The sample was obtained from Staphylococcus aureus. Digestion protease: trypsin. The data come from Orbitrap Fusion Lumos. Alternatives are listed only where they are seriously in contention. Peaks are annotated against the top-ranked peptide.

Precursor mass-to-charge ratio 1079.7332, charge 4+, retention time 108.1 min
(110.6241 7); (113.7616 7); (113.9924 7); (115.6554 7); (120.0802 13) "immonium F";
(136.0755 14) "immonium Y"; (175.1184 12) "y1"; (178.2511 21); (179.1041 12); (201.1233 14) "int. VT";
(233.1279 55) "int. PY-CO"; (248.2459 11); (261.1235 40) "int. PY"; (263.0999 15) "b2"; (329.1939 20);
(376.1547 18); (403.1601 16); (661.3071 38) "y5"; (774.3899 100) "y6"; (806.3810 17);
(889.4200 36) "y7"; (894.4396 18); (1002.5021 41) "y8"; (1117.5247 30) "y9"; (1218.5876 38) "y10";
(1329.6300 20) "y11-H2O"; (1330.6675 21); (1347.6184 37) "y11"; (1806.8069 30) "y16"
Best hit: FDPYLNVDPGTM(+15.99)SPYQHGEVFVTDDGAETDLDLGHYER
Confidence: probable, 90%
Mods: oxidation on M12; Elemental formula: C190H271N47O67S; Calculated monoisotopic mass: 4314.8964 Da; Precursor error: +1.7 ppm; Intensity explained: 75%; Bond coverage: 10 of 37; Protein's organism: Staphylococcus aureus; Precursor neutral mass: 4314.904 Da; Order not shown by the fragments: F1-D2, P3-V22, T23-A27, G34-E37